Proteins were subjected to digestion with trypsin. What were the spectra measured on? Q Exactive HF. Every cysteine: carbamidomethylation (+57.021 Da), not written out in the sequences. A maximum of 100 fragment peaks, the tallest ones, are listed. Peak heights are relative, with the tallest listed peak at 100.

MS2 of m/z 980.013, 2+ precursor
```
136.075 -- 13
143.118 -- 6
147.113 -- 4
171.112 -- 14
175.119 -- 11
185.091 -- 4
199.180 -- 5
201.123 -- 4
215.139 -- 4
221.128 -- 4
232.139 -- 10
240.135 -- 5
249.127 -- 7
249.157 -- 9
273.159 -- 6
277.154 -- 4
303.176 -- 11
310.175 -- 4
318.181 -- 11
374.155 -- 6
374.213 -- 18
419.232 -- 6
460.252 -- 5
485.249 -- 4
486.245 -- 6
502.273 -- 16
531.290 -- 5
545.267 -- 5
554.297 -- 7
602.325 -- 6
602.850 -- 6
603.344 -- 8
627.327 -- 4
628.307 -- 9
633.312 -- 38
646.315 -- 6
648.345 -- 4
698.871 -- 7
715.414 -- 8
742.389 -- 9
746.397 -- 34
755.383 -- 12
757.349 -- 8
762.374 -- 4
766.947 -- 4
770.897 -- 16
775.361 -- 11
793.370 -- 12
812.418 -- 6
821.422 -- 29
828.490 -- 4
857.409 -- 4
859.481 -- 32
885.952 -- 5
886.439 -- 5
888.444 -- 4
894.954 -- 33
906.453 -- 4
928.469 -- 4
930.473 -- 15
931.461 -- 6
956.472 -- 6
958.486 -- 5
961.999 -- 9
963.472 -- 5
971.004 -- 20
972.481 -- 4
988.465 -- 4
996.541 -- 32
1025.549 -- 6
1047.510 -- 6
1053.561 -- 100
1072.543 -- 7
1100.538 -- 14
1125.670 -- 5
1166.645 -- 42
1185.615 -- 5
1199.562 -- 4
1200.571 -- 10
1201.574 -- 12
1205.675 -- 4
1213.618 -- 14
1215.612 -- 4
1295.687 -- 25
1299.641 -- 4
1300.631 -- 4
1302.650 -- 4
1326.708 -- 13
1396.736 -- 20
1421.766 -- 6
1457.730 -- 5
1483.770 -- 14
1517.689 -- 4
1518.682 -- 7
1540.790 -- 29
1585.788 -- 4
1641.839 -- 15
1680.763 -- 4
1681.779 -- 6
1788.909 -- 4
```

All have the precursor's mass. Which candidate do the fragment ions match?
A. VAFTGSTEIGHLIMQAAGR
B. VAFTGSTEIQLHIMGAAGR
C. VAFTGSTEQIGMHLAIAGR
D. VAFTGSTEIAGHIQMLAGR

The answer is A.

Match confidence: 0.99
Peak identities:
y1 175.119
y2 232.139
y3 303.176
y4 374.213
y5 502.273
y6 633.312
y7 746.397
y8 859.481
y9 996.541
y10 1053.561
y11 1166.645
y12 1295.687
y12^2 648.345
y13 1396.736
y13^2 698.871
y14 1483.770
y14^2 742.389
y15 1540.790
y15^2 770.897
y16 1641.839
y16^2 821.422
y17 1788.909
y17^2 894.954
y18^2 930.473
b2 171.112
b3 318.181
b4 419.232
b8 793.370
b9 906.453
b10 963.472
b11 1100.538
b12 1213.618
b13 1326.708
b14 1457.730
b15 1585.788
y5-NH3 485.249
y16-H2O^2 812.418
y17-H2O^2 885.952
y17-NH3^2 886.439
b6-H2O 545.267
b7-H2O 646.315
b8-H2O 775.361
b9-H2O 888.444
a2 143.118
a11 1072.543
prec-H2O^2 971.004